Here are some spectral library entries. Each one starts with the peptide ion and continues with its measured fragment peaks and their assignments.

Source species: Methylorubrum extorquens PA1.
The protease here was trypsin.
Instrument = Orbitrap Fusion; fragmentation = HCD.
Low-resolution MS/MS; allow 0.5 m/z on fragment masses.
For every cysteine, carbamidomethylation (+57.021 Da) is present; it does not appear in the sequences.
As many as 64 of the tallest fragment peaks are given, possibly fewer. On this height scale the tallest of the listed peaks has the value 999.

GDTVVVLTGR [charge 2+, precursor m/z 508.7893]
127.14 28
129.14 37
136.08 69
143.20 30
147.14 29
155.10 46 b(2)-H2O
170.06 37
171.09 75
173.13 168 b(2)
175.11 54 y(1)
183.07 57
186.11 47
187.11 45
199.10 67
201.17 69
212.15 39
217.09 29
228.13 43
232.18 83 y(2)
256.02 234 b(3)-H2O
272.06 46
274.15 278 b(3)
282.12 45
283.18 57
300.07 39
309.14 42
310.10 51
316.15 64 y(3)-NH3
327.13 228
328.17 46
333.12 187 y(3)
334.16 40
345.07 65
355.10 225 b(4)-H2O
356.14 38
373.12 142 b(4)
381.24 29
409.16 30
413.87 70
425.20 33
426.19 81
427.32 36
444.22 38 a(5)
445.32 31
446.24 386 y(4)
447.33 59 y(4)+i
454.22 87 b(5)-H2O
465.19 51
472.15 87 b(5)
501.19 54
545.30 781 y(5)
546.29 113 y(5)+i
585.31 28
614.27 32
615.30 61
616.33 48
644.43 999 y(6)
645.50 210 y(6)+i
670.29 46
741.36 107
742.36 28
743.55 124 y(7)
744.42 38 y(7)+i
812.46 45
Match confidence: confident, 99%

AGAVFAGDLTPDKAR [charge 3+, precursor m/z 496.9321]
120.21 515 F immonium
129.10 579 b(2)
136.17 212
143.15 239
145.16 184
155.03 493
157.10 136 y(1)-H2O
171.21 199
173.16 179
175.13 231 y(1)
185.17 172
191.23 210
200.08 654 b(3)
219.11 421
226.21 347
244.16 142
271.13 331
276.21 224
282.08 177
293.50 166
294.84 130
329.26 122
342.47 241
344.25 217 y(6)^2
347.27 245
374.26 285 y(3)
383.10 123
391.14 141
398.56 126
401.00 202 y(7)^2
416.17 232
417.18 132
421.34 121
437.24 158
464.44 135
481.56 121
486.77 515 y(9)^2
504.10 133
513.21 272
522.34 499 y(10)^2
523.34 188
529.48 177
530.57 344
559.21 131
566.00 210
569.51 173
581.58 193
586.33 977 y(5)
587.29 459 y(5)+i
595.99 999 y(11)^2
635.35 138
637.35 444
641.41 212
645.35 143 y(12)^2
646.04 164
657.06 150
687.46 563 y(6)
709.35 221 y(14)^2
743.48 142
750.39 414
800.43 285 y(7)
821.56 154
972.58 316 y(9)
1043.70 166 y(10)
Match confidence: confident, 99%

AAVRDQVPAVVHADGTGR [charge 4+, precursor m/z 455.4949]
110.26 117
115.27 200
129.20 999
136.19 265
143.14 236 b(2)
147.16 275
169.09 522
175.20 143 y(1)
207.11 148
226.05 117
265.46 116
268.30 483
276.99 125
278.06 741
279.11 147
348.40 161
356.90 696
360.52 291
367.41 138
369.02 197
390.11 309 y(4)
391.49 198
405.95 242
406.99 194
412.35 140
414.74 165
418.27 144
420.59 941
424.21 141
425.32 189
432.84 169
435.41 214
436.18 233
437.17 156
441.25 135
444.41 130
446.46 182
449.73 345
471.22 135
481.24 132
491.82 474 y(10)^2
494.34 133
505.10 317
508.94 116
514.01 126
526.90 124
531.94 122
535.78 157
540.39 783 y(11)^2
541.12 119
559.92 115
570.41 154
576.31 453 y(6)
577.37 185 y(6)+i
593.31 174
597.38 119
641.39 891 b(6)
642.33 299 b(6)+i
664.64 148
712.55 195
713.39 534 y(7)
714.41 222 y(7)+i
812.45 270 y(8)
916.42 141
Match confidence: confident, 99%